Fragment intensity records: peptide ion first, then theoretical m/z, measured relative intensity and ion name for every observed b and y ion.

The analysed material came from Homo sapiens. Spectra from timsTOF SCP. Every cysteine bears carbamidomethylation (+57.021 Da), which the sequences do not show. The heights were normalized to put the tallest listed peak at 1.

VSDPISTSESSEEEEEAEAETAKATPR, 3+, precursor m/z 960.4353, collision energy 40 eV
302.1347, 0.183 [b3]
373.2194, 0.375 [y3]
399.1874, 0.721 [b4]
444.2565, 1.000 [y4]
512.2715, 0.433 [b5]
572.3515, 0.692 [y5]
572.8015, 0.567 [y11^2]
599.3035, 0.779 [b6]
637.3228, 0.317 [y12^2]
643.3886, 0.731 [y6]
700.3512, 0.644 [b7]
744.4363, 0.356 [y7]
787.3832, 0.635 [b8]
830.8867, 0.231 [y15^2]
873.4789, 0.519 [y8]
916.4258, 0.308 [b9]
944.5160, 0.461 [y9]
982.4400, 0.529 [y18^2]
1073.5586, 0.356 [y10]
1090.4773, 0.760 [y20^2]
1090.4899, 0.442 [b11]
1144.5957, 0.461 [y11]

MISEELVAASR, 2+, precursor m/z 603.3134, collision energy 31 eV
245.1318, 0.371 [b2]
262.1510, 0.672 [y2]
332.1638, 0.681 [b3]
333.1881, 0.293 [y3]
404.2252, 1.000 [y4]
503.2936, 0.422 [y5]
616.3777, 0.586 [y6]
703.3331, 0.733 [b6]
745.4203, 0.819 [y7]
874.4629, 0.354 [y8]
944.4758, 0.284 [b9]
961.4949, 0.500 [y9]

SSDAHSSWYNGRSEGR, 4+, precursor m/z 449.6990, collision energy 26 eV
232.1404, 0.311 [y2]
249.6008, 0.491 [b5^2]
331.1725, 0.539 [y6^2]
361.1830, 0.305 [y3]
388.1939, 0.539 [y7^2]
448.2150, 0.299 [y4]
469.7256, 0.826 [y8^2]
498.1943, 0.240 [b5]
562.7653, 0.767 [y9^2]
568.2256, 0.132 [b10^2]
585.2263, 0.251 [b6]
606.2812, 0.623 [y10^2]
649.7972, 1.000 [y11^2]
718.3267, 0.437 [y12^2]
753.8453, 0.299 [y13^2]
775.3806, 0.240 [y7]

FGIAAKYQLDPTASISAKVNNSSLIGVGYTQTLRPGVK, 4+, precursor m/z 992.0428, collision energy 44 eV
318.1812, 0.598 [b3]
400.2554, 0.500 [y4]
460.2554, 1.000 [b5]
496.7818, 0.559 [b9^2]
500.3009, 0.422 [y9^2]
554.2953, 0.559 [b10^2]
556.3566, 0.402 [y5]
602.8217, 0.686 [b11^2]
610.3433, 0.892 [y11^2]
659.8775, 0.627 [y12^2]
669.4406, 0.245 [y6]
688.3882, 0.431 [y13^2]
751.4138, 0.392 [b7]
770.4883, 0.422 [y7]
999.5945, 0.284 [y9]
1107.5834, 0.206 [b10]
1219.6793, 0.196 [y11]
1375.7693, 0.235 [y13]
1376.7208, 0.500 [b13]

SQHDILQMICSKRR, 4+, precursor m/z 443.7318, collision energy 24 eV
331.2201, 0.587 [y2]
353.1568, 0.826 [b3]
353.6925, 0.449 [y5^2]
410.2345, 1.000 [y6^2]
468.1837, 0.459 [b4]
475.7548, 0.973 [y7^2]
539.7841, 0.587 [y8^2]
581.2678, 0.542 [b5]
596.3261, 0.486 [y9^2]
694.3519, 0.220 [b6]
706.3777, 0.293 [y5]

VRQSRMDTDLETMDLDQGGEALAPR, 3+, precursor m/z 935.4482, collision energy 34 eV
379.7081, 0.348 [b6^2]
437.2216, 0.674 [b7^2]
527.3300, 0.252 [y5]
545.2589, 1.000 [b9^2]
601.8010, 0.970 [b10^2]
656.3726, 0.067 [y6]
770.4155, 0.422 [y8]
839.8798, 0.200 [b14^2]
898.4741, 0.363 [y9]
953.9353, 0.615 [b16^2]

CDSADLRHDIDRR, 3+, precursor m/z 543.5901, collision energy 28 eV
276.0649, 1.000 [b2]
280.1692, 0.284 [y4^2]
331.2201, 0.532 [y2]
363.0969, 0.354 [b3]
406.2121, 0.652 [y6^2]
409.6767, 0.347 [b7^2]
434.1340, 0.532 [b4]
446.2470, 0.277 [y3]
484.2627, 0.496 [y7^2]
540.8047, 0.603 [y8^2]
549.1609, 0.454 [b5]
559.3311, 0.340 [y4]
598.3182, 0.319 [y9^2]
633.8367, 0.262 [y10^2]
649.7751, 0.369 [b11^2]
662.2450, 0.447 [b6]
674.3580, 0.482 [y5]
677.3527, 0.851 [y11^2]
734.8662, 0.440 [y12^2]
818.3461, 0.347 [b7]

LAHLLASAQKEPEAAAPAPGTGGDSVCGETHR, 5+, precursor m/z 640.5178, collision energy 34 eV
322.1874, 1.000 [b3]
380.1638, 0.858 [y6^2]
413.2256, 0.198 [y3]
429.6980, 0.679 [y7^2]
435.2714, 0.585 [b4]
542.2681, 0.349 [y4]
548.3555, 0.528 [b5]
581.8326, 0.585 [b11^2]
599.2896, 0.755 [y5]
619.3926, 0.566 [b6]
666.7835, 0.500 [y13^2]
694.8802, 0.434 [b13^2]
706.4246, 0.349 [b7]
715.3099, 0.812 [y14^2]
730.3988, 0.462 [b14^2]
750.8284, 0.632 [y15^2]
759.3203, 0.585 [y6]
765.9174, 0.519 [b15^2]
801.4359, 0.519 [b16^2]
858.3887, 0.236 [y7]
885.4809, 0.340 [b18^2]
905.5203, 0.085 [b9]
945.4207, 0.425 [y8]
1033.6152, 0.085 [b10]
1382.6514, 0.085 [y28^2]

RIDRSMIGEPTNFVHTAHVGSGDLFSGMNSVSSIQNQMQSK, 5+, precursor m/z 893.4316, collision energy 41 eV
234.1448, 0.295 [y2]
362.2034, 0.580 [y3]
368.1763, 0.352 [y6^2]
432.2056, 0.989 [y7^2]
493.2439, 0.500 [y4]
529.7742, 0.705 [b9^2]
621.3025, 0.693 [y5]
628.8244, 0.591 [b11^2]
735.3454, 0.602 [y6]
808.9143, 0.705 [b14^2]
863.3984, 0.875 [y16^2]
863.4040, 0.364 [y7]
877.4438, 0.727 [b15^2]
963.4861, 0.432 [b17^2]
1063.5200, 0.114 [y9]
1150.5521, 1.000 [y10]

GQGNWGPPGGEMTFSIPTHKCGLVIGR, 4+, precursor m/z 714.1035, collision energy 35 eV
232.1404, 0.384 [y2]
243.1088, 0.305 [b3]
345.2245, 0.435 [y3]
444.2929, 0.130 [y4]
520.2951, 0.435 [y9^2]
543.2310, 0.249 [b5]
557.3770, 0.401 [y5]
570.8190, 0.175 [y10^2]
600.2525, 0.508 [b6]
614.3984, 0.232 [y6]
619.3453, 1.000 [y11^2]
697.3052, 0.407 [b7]
719.4034, 0.537 [y13^2]
774.4291, 0.401 [y7]
792.9376, 0.520 [y14^2]
843.4614, 0.198 [y15^2]
851.3795, 0.107 [b9]
902.5240, 0.350 [y8]
908.4009, 0.158 [b10]
908.9817, 0.525 [y16^2]
1002.0137, 0.390 [y18^2]
1030.5244, 0.463 [y19^2]
1037.4435, 0.051 [b11]
1079.0508, 0.390 [y20^2]
1127.5771, 0.175 [y21^2]
1237.6833, 0.254 [y11]

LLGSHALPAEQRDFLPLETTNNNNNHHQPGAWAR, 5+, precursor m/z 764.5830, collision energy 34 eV
329.1770, 0.462 [y6^2]
503.2725, 0.783 [y4]
508.2878, 0.264 [b5]
560.2939, 0.745 [y5]
579.3250, 0.915 [b6]
644.3081, 0.934 [y11^2]
657.3467, 0.915 [y6]
692.4090, 0.255 [b7]
694.8677, 0.802 [b13^2]
758.3511, 0.623 [y13^2]
768.4019, 0.802 [b14^2]
785.4053, 0.085 [y7]
815.3725, 0.613 [y14^2]
824.9439, 1.000 [b15^2]
860.4988, 0.198 [b9]
865.8964, 0.472 [y15^2]
916.4202, 0.472 [y16^2]
922.4642, 0.113 [y8]
930.0123, 0.821 [b17^2]
980.9415, 0.330 [y17^2]
989.5414, 0.226 [b10]